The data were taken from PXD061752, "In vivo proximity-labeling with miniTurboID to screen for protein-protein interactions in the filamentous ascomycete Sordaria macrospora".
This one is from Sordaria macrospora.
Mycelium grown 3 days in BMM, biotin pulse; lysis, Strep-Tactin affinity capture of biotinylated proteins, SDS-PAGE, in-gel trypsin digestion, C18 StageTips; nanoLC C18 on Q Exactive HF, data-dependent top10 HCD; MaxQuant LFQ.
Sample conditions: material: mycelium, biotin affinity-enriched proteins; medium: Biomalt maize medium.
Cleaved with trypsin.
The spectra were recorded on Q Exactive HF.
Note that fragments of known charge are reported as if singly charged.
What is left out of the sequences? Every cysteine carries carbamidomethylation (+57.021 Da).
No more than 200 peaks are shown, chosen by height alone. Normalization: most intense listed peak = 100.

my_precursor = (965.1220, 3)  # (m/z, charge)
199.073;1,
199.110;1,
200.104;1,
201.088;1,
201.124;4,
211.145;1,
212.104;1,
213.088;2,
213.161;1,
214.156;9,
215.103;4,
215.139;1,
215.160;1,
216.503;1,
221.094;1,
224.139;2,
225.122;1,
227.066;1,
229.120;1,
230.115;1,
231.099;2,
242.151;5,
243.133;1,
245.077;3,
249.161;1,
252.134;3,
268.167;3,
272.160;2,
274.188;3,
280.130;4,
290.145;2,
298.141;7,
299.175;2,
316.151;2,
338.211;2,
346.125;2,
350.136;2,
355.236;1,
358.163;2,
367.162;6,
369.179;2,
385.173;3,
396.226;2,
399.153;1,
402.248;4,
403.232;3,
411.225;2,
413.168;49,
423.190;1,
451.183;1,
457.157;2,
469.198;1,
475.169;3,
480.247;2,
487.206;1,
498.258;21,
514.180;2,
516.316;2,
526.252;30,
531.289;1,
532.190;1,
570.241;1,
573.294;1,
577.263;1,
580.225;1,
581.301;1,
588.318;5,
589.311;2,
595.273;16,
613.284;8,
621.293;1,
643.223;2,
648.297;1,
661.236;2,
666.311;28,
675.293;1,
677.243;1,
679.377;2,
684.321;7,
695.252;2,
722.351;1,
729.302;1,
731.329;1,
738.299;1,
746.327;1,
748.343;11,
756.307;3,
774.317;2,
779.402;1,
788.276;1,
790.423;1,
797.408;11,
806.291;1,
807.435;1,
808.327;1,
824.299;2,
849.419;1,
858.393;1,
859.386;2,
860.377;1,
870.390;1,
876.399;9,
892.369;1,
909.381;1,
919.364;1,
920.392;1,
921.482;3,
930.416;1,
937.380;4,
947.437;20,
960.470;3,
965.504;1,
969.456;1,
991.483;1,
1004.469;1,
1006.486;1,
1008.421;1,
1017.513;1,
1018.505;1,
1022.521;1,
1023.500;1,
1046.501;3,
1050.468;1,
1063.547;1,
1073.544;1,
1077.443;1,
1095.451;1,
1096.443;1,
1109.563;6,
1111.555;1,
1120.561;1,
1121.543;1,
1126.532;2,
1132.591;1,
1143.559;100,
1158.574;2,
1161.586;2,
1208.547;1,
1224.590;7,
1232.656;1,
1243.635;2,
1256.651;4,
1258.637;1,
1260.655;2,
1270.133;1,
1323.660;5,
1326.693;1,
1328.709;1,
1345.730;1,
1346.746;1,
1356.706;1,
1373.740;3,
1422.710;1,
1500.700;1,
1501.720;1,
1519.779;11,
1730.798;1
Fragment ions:
y(2) 274.188
y(3) 402.248
y(4) 531.289
y(5) 588.318
y(6) 748.343
y(7) 876.399
y(8) 947.437
y(9) 1046.501
y(10) 1143.559
y(11) 1256.651
y(13) 1500.700
y(15) 1730.798
y(16)(2+) 930.416
y(7)-H2O 858.393
y(10)-NH3 1126.532
b(2)-NH3 199.073
b(3)-NH3 298.141
b(4)-NH3 413.168
b(5)-NH3 526.252
b(6)-NH3 613.284
b(7)-NH3 684.321
b(8)-NH3 797.408
b(9)-NH3 960.470
int(AQ) 200.104
int(IS) 201.124
int(IP) 211.145
int(ET-H2O) 213.088
int(VD) 215.103
int(EI-CO) 215.139
int(YG) 221.094
int(EI-H2O) 225.122
int(ED-H2O) 227.066
int(DI) 229.120
int(ET) 231.099
int(EI) 243.133
int(ED) 245.077
int(PVA) 268.167
int(ISA) 272.160
int(DIS) 316.151
int(TED) 346.125
int(YGE) 350.136
int(DEI) 358.163
int(PVAQ) 396.226
int(YGET) 451.183
int(ETED) 475.169
int(EDEI) 487.206
Rank 1: QSVDISALYGETEDEIPVAQCGEQVR
Conf.: 90%
PTMs: only the fixed ones; Error: -0.2 ppm; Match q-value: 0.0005